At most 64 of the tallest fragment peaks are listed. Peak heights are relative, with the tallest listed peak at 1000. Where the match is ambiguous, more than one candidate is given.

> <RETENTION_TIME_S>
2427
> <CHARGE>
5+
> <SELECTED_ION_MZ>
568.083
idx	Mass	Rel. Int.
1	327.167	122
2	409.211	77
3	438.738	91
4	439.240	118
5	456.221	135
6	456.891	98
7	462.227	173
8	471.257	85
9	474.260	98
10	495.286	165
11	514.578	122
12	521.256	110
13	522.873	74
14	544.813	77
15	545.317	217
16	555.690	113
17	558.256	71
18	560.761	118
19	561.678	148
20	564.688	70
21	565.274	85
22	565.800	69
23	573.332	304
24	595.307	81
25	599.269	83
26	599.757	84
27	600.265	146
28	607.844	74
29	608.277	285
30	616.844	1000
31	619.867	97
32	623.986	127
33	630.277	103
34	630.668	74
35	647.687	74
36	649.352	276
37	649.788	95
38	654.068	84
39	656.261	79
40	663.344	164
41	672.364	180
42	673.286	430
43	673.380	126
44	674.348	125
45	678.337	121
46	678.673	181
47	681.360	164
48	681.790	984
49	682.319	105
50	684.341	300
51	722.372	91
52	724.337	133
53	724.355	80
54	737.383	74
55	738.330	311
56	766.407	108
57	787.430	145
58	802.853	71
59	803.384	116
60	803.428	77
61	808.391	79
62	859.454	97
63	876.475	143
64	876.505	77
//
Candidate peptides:
#1 TREGNDLYHEM[Oxidation]IESGVINLKDATSK, probability 99%
Formula: C119H194N34O44S
Monoisotopic mass: 2835.3709 Da
Matched intensity: 55%
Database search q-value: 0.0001
Residues whose order the peaks leave open: T1-N5, Y8-E10, N18-L19, D21-K25
Peak labels: 438.738 = y8++, 471.257 = internal NLKD, 495.286 = y9++, 521.256 = y5+, 544.813 = y10++, 558.256 = b5+, 573.332 = y11++, 599.269 = b10-H2O++, 599.757 = b10-NH3++, 607.844 = y12-H2O++, 608.277 = b10++, 616.844 = y12++, 649.352 = y6+, 656.261 = b6-NH3+, 672.364 = y13-H2O++, 673.286 = b6+, 681.360 = y13++, 681.790 = b11++, 684.341 = y18+++, 738.330 = b12++, 802.853 = b13++, 859.454 = y8-NH3+, 876.475 = y8+

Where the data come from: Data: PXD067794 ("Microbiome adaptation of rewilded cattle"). The sample was obtained from Bos taurus. Experimental condition: material: feces; setting: rewilded free-ranging herd, forest and coastal foraging; extract: microbial cell protein, in-gel tryptic digest. Proteins were proteolysed with trypsin. Source instrument: timsTOF Pro.